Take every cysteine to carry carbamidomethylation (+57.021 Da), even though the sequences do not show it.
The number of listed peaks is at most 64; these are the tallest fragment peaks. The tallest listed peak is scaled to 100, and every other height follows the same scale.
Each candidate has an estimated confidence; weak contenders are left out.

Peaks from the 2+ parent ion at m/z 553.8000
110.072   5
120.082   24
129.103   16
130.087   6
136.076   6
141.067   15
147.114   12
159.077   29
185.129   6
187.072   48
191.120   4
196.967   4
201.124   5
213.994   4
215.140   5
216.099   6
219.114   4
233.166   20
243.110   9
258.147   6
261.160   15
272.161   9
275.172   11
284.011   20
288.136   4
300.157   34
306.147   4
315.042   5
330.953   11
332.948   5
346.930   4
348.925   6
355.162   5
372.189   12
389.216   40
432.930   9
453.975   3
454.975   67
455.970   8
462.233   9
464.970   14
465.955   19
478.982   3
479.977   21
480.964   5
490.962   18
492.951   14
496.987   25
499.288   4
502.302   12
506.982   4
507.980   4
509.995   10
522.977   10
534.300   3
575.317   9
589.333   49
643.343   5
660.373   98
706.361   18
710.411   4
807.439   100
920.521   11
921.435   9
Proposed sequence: GEIFASINQK (secure, 99%)
PTMs: none | Calculated monoisotopic mass: 1105.5768 Da | Mass error: +7.8 ppm | Matched intensity: 60% | Backbone bonds with an ion: 8 of 9 | Neutral mass: 1105.585 Da
Identified fragments:
110.072   5 "unassigned"
120.082   24 "imm(F)"
129.103   16 "y1-H2O"
130.087   6 "y1-NH3"
136.076   6 "unassigned"
141.067   15 "unassigned"
147.114   12 "y1"
159.077   29 "a2"
185.129   6 "unassigned"
187.072   48 "b2"
191.120   4 "internal FA-CO"
196.967   4 "unassigned"
201.124   5 "internal SI"
213.994   4 "unassigned"
215.140   5 "unassigned"
216.099   6 "unassigned"
219.114   4 "internal FA"
233.166   20 "internal IF-CO"
243.110   9 "internal NQ"
258.147   6 "y2-NH3"
261.160   15 "internal IF"
272.161   9 "a3"
275.172   11 "y2"
284.011   20 "unassigned"
288.136   4 "internal FAS-H2O"
300.157   34 "b3"
306.147   4 "internal FAS"
315.042   5 "unassigned"
330.953   11 "unassigned"
332.948   5 "unassigned"
346.930   4 "unassigned"
348.925   6 "unassigned"
355.162   5 "unassigned"
372.189   12 "y3-NH3"
389.216   40 "y3"
432.930   9 "unassigned"
453.975   3 "unassigned"
454.975   67 "unassigned"
455.970   8 "unassigned"
462.233   9 "unassigned"
464.970   14 "unassigned"
465.955   19 "unassigned"
478.982   3 "unassigned"
479.977   21 "unassigned"
480.964   5 "unassigned"
490.962   18 "unassigned"
492.951   14 "unassigned"
496.987   25 "unassigned"
499.288   4 "unassigned"
502.302   12 "y4"
506.982   4 "unassigned"
507.980   4 "unassigned"
509.995   10 "unassigned"
522.977   10 "unassigned"
534.300   3 "unassigned"
575.317   9 "unassigned"
589.333   49 "y5"
643.343   5 "y6-NH3"
660.373   98 "y6"
706.361   18 "unassigned"
710.411   4 "unassigned"
807.439   100 "y7"
920.521   11 "y8"
921.435   9 "unassigned"

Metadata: Material from Homo sapiens was analysed. The peptide ions were fragmented by HCD.